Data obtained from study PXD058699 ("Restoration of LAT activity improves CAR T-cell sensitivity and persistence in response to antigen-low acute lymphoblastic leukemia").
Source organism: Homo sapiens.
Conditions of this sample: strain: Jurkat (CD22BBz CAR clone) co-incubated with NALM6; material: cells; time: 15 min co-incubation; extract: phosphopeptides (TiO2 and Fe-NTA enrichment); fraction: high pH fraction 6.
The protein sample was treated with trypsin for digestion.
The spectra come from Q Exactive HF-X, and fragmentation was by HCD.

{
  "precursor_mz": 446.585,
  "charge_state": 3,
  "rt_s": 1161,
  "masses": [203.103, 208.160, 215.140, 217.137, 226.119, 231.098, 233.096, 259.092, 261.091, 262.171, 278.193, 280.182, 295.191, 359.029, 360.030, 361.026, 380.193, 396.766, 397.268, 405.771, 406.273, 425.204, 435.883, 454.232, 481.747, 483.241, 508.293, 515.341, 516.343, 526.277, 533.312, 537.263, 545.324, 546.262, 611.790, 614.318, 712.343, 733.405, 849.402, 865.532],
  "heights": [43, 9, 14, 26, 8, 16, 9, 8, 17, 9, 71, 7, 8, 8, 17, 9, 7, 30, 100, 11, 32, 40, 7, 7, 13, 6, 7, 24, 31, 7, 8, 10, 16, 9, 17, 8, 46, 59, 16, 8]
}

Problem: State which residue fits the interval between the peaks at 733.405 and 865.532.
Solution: The distance between the peaks is 132.127, which fits the residue mass of lysine (K) with a SILAC label, 132.120.

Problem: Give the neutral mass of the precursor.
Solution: A neutral mass of 1336.733 Da follows from (m/z − 1.00728) × 3.

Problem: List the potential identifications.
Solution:
1. TEELK[Label:2H(4)]PQVEEK[Label:2H(4)] - 99%

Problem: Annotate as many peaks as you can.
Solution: 203.103 -> a2 | 231.098 -> b2 | 262.171 -> y2-18 | 280.182 -> y2 | 454.232 -> int. PQVE | 508.293 -> y4 | 545.324 -> y9-18^2+ | 733.405 -> y6 | 865.532 -> y7

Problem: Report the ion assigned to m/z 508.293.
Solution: m/z 508.293 is identified as y4, representing the last 4 residues (VEEK), charge 1+.

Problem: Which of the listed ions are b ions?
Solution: b2.

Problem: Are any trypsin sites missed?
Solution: There are none.

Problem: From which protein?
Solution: Ras GTPase-activating protein-binding protein 2 (G3BP2, Q9UN86), residues 206 to 216.